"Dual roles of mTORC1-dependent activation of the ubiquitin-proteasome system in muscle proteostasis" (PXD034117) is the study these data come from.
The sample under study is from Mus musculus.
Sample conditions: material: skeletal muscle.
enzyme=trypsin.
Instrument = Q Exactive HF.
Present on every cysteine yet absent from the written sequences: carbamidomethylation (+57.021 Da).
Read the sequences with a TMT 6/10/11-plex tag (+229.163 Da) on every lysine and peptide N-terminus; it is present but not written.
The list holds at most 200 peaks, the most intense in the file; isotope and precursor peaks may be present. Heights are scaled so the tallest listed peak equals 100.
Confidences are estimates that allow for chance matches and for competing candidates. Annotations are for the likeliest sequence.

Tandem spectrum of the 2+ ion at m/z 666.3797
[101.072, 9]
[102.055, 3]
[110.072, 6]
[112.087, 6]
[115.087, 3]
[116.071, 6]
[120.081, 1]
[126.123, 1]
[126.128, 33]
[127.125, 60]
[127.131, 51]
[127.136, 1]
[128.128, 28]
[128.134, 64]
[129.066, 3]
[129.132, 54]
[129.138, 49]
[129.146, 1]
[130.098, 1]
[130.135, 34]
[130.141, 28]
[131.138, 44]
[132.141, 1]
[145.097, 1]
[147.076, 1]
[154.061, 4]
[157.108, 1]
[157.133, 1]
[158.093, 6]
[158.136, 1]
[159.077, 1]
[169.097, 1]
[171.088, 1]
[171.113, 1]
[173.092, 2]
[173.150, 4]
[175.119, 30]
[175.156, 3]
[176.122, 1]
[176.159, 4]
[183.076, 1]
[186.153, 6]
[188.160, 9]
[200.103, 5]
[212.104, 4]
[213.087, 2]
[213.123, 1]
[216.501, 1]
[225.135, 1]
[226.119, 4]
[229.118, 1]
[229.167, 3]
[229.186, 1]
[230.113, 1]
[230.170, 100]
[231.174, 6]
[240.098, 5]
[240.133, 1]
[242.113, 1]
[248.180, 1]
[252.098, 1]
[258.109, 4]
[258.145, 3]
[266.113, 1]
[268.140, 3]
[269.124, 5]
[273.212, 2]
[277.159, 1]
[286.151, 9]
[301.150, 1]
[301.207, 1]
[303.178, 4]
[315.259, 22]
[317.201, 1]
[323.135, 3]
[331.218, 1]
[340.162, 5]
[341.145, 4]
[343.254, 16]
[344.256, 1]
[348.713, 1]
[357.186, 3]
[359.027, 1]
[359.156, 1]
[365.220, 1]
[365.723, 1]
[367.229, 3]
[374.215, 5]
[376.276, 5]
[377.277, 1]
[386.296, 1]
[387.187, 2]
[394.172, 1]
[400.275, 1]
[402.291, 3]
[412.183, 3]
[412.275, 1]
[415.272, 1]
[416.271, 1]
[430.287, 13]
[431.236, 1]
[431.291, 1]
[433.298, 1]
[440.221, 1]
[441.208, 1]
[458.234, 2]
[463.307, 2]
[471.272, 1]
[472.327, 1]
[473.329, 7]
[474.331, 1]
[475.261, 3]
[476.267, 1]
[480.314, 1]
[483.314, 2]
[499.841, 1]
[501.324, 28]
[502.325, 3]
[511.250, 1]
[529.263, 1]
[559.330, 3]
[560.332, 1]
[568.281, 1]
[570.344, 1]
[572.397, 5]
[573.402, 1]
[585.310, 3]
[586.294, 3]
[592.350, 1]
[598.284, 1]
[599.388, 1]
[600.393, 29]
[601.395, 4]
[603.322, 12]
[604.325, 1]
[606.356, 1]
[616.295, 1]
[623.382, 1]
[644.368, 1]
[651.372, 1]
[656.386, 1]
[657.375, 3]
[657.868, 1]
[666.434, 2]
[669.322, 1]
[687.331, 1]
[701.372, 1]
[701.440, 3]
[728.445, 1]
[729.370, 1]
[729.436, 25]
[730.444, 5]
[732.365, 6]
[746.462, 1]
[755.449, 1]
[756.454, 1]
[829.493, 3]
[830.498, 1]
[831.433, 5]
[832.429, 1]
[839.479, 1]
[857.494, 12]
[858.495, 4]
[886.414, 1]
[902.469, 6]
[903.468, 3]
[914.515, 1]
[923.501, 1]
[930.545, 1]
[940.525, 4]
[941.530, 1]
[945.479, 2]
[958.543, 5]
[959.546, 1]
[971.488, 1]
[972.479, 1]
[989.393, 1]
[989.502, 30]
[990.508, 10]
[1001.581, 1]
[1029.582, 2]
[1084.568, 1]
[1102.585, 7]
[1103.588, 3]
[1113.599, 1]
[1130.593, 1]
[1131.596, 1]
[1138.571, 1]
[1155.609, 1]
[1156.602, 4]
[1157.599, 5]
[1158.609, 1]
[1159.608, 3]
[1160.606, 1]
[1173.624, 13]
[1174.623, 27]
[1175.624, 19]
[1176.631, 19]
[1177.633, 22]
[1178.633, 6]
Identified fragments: y1 = 175.119, y2 = 303.178, y3 = 374.215, y4 = 475.261, y5 = 603.322, y6 = 732.365, y7 = 831.433, y8 = 902.469, y9 = 989.502, b1 = 343.254, b2 = 430.287, b3 = 501.324, b4 = 600.393, b5 = 729.436, b6 = 857.494, b7 = 958.543, b8 = 1029.582, y1-H2O = 157.108, y1-NH3 = 158.093, y2-NH3 = 286.151, y3-NH3 = 357.186, y4-NH3 = 458.234, y5-H2O = 585.310, y5-NH3 = 586.294, y9-H2O = 971.488, y9-NH3 = 972.479, b2-H2O = 412.275, b3-H2O = 483.314, b6-H2O = 839.479, b7-H2O = 940.525, a1 = 315.259, a2 = 402.291, a3 = 473.329, a4 = 572.397, a5 = 701.440, a7 = 930.545, a8 = 1001.581, precursor-H2O++ = 657.375, precursor-NH3++ = 657.868, int(TA-CO) = 145.097, int(SA) = 159.077, int(AV) = 171.113, int(TA) = 173.092, int(AQ) = 200.103, int(QT-H2O) = 212.104, int(VE) = 229.118, int(QT) = 230.113, int(EQ-H2O) = 240.098, int(SAV-H2O) = 240.133, int(EQ) = 258.109, int(SAV) = 258.145, int(QTA) = 301.150, int(EQT-H2O) = 341.145, int(EQT) = 359.156, int(SAVE) = 387.187, Q immonium = 101.072, E immonium = 102.055, R-NH3 immonium = 112.087, tag ion = 230.170, reporter ion = 126.123, reporter ion = 126.128, reporter ion = 127.125, reporter ion = 127.131, reporter ion = 127.136, reporter ion = 128.128, reporter ion = 128.134, reporter ion = 129.132, reporter ion = 129.138, reporter ion = 130.135, reporter ion = 130.141, reporter ion = 131.138, reporter ion iso1 = 132.141, y1 iso1 = 176.122, tag ion iso1 = 231.174, b1 iso1 = 344.256, b2 iso1 = 431.291, a3 iso1 = 474.331, y4 iso1 = 476.267, b3 iso1 = 502.325, a4 iso1 = 573.402, b4 iso1 = 601.395, y5 iso1 = 604.325, b5 iso1 = 730.444, y7 iso1 = 832.429, b6 iso1 = 858.495, y8 iso1 = 903.468, b7-H2O iso1 = 941.530, b7 iso1 = 959.546, y9 iso1 = 990.508
First choice: ISAVEQTAQR
How sure: 99%
Other possibilities: none close
Modified residues: only the fixed ones | Elemental formula: C53[13C]4H99N16[15N]O19 | Precursor error: +3.1 ppm | Intensity explained: 77% | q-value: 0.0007 | Observed mass: 1330.745 Da | Specificity: one end was not made by the enzyme | Order not fixed by the main ion series: none